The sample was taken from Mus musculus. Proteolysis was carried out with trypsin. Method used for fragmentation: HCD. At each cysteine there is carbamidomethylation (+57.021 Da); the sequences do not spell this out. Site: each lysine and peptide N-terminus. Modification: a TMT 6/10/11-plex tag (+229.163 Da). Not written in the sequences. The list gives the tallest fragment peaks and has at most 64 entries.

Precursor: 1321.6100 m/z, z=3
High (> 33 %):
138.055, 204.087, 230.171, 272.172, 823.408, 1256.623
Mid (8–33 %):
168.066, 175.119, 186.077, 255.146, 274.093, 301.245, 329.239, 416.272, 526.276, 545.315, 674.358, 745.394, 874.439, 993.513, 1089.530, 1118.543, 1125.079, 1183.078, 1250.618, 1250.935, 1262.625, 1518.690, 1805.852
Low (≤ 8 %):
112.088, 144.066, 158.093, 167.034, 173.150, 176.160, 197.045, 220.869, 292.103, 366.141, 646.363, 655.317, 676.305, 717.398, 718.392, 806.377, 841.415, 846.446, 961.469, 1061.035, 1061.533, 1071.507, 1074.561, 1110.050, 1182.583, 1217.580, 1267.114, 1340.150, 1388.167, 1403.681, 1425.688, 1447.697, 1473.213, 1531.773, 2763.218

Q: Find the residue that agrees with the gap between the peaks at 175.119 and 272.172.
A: Delta = 97.053; match: proline (P) (residue mass 97.053).

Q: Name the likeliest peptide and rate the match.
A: VSEEAESQQWDTSKGDQVS[Phospho]QNGLPAEQGS[Phospho]PR - 99%

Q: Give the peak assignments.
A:
imm(R-NH3) 112.088
y1-NH3+ 158.093
y1+ 175.119
tag ion 230.171
y2-NH3+ 255.146
y2+ 272.172
a1+ 301.245
b1+ 329.239
b2+ 416.272
y5-H3PO4+ 526.276
b3+ 545.315
a4+ 646.363
y6-H3PO4+ 655.317
b4+ 674.358
a5+ 717.398
b5+ 745.394
y8-H3PO4+ 823.408
a6+ 846.446
b6+ 874.439
b7+ 961.469
y10-H3PO4+ 993.513
b15++ 1061.035
a8+ 1061.533
b8+ 1089.530
b16++ 1118.543
b17++ 1182.583
b17++ isotope 1183.078
b9+ 1217.580
b11+ 1518.690

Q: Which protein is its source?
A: Spectrin beta chain, non-erythrocytic 1 (Sptbn1, Q62261), residues 2109 to 2139.

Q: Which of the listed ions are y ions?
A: y1 and y2.